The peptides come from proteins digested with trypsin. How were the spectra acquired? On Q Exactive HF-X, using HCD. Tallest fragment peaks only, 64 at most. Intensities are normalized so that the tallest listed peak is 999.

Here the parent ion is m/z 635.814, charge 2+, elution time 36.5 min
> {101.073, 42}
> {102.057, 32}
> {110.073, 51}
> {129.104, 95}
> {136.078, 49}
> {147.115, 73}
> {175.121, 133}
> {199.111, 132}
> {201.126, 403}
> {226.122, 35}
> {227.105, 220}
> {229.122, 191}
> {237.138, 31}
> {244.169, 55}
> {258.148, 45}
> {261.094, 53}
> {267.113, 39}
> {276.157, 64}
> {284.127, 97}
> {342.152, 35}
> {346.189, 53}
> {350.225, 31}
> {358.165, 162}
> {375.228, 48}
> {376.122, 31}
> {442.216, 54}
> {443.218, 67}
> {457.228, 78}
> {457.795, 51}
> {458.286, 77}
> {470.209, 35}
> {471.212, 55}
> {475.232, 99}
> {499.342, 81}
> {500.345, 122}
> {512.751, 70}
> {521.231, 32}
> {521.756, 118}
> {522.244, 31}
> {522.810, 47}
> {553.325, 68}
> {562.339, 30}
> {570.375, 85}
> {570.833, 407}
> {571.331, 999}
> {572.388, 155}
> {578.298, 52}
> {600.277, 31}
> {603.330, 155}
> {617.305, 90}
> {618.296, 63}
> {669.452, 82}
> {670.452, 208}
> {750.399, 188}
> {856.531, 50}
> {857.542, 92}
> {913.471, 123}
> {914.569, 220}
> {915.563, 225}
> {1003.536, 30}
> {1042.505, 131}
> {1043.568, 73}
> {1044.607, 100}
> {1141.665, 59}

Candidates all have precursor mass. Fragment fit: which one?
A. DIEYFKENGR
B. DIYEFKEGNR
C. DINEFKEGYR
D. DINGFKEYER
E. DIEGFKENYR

Option A, DIEYFKENGR.

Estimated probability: 99%
Annotation:
- 175.121: y(1)
- 346.189: y(3)
- 475.232: y(4)
- 603.330: y(5)
- 750.399: y(6)
- 913.471: y(7)
- 457.228: y(7) 2+
- 1042.505: y(8)
- 521.756: y(8) 2+
- 578.298: y(9) 2+
- 229.122: b(2)
- 358.165: b(3)
- 521.231: b(4)
- 512.751: y(8)-H2O 2+
- 201.126: a(2)
- 102.057: imm(E)
- 136.078: imm(Y)